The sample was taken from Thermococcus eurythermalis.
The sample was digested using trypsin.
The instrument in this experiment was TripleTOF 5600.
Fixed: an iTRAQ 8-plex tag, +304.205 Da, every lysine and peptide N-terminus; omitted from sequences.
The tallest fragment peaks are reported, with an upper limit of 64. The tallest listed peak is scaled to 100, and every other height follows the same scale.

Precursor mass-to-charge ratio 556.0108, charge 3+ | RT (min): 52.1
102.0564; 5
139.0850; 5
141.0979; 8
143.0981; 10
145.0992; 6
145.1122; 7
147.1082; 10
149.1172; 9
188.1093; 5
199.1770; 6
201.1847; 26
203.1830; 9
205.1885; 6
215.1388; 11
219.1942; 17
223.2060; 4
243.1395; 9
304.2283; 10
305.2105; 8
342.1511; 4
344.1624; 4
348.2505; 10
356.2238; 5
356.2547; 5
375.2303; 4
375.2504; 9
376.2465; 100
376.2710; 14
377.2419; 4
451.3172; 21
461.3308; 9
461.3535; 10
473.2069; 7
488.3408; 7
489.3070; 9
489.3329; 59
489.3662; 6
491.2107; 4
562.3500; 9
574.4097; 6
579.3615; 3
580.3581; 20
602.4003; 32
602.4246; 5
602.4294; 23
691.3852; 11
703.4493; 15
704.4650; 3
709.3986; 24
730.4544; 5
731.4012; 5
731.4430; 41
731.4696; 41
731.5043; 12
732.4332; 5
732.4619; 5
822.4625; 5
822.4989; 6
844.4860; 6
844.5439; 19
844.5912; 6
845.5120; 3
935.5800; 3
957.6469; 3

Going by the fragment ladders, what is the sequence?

Precursor (3+) at m/z 556.0108: neutral mass 1665.011 Da.

The y series is read from the C-terminus and starts from water plus a proton (19.018):
y1 451.3172: +432.2994 = K(+304.21)
y2 580.3581: +129.0409 = E
y3 709.3986: +129.0405 = E
y4 822.4989: +113.1003 = L/I
y5 935.5800: +113.0811 = L/I
What remains between the final y ion and the whole peptide (MH+)? 730.44 = a stretch of undetermined residues

Take a proton (1.007) as the start and read the b series from the N-terminus:
b1 376.2465: +375.2392 = A with the terminal +304.21
b2 489.3329: +113.0864 = L/I
b3 602.4246: +113.0917 = L/I
b4 731.4696: +129.0450 = E
b5 844.5439: +113.0743 = L/I
b6 957.6469: +113.1030 = L/I
Subtracting water and the last b ion from MH+: 690.36 = a stretch of undetermined residues

Matched peptide: AILEIIEEK. Calculated mass: 1665.017 Da. The masses do not tell L from I, so that choice is not read from the ladders.

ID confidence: 99%
Annotated peaks:
y1: 451.3172
y2: 580.3581
y3: 709.3986
y4: 822.4989
y5: 935.5800
b1: 376.2465
b2: 489.3329
b3: 602.4246
b4: 731.4696
b5: 844.5439
b6: 957.6469
y2-18: 562.3500
y3-18: 691.3852
a1: 348.2505
a2: 461.3308
a3: 574.4097
ILE internal: 356.2238
E immonium: 102.0564
tag ion: 305.2105
b4 M+1: 732.4619